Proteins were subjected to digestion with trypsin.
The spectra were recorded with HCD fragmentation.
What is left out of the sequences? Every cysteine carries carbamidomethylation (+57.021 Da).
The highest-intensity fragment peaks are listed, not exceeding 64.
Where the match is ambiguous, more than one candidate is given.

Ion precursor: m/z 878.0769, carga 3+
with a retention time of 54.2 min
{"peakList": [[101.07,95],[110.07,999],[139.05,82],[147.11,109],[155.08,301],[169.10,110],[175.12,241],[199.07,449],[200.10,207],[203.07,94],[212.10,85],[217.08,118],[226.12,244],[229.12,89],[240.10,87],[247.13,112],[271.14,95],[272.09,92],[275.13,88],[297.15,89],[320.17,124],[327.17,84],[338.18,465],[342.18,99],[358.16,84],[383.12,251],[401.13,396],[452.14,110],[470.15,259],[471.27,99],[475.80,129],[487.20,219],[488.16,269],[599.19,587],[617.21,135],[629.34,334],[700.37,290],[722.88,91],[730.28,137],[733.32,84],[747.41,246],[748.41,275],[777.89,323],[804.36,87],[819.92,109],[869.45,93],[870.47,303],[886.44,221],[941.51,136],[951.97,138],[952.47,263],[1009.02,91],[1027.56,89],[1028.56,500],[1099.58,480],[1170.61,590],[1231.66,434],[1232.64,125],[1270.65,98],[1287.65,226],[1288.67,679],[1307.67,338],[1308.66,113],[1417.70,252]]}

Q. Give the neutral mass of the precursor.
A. Mass (neutral) 2631.209 Da, computed as (m/z − 1.00728) × 3.

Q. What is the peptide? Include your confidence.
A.
* (pyro)-QSSDSELMAQQHHAASAGLASAAGPAR (prob. 99%)

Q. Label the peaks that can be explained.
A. 175.12 (y1), 471.27 (y5), 629.34 (y7), 700.37 (y8), 870.47 (y10), 941.51 (y11), 1028.56 (y12), 1099.58 (y13), 1170.61 (y14), 1307.67 (y15), 722.88 (y16^2), 886.44 (y19^2), 951.97 (y20^2), 199.07 (b2), 401.13 (b4), 488.16 (b5), 617.21 (b6), 730.28 (b7), 342.18 (y8-NH3^2), 777.89 (y17-H2O^2), 383.12 (b4-H2O), 470.15 (b5-H2O), 599.19 (b6-H2O), 155.08 (internal-GP), 169.10 (internal-PA), 200.10 (internal-AQ), 203.07 (internal-SD), 217.08 (internal-SE), 226.12 (internal-AGP), 247.13 (internal-HH-CO), 275.13 (internal-HH), 297.15 (internal-AAGP), 101.07 (Imm-Q), 110.07 (Imm-H), 952.47 (y20^2 iso1)

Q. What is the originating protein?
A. SH3 and multiple ankyrin repeat domains protein 3 (SHANK3, Q9BYB0), residues 1511 to 1537.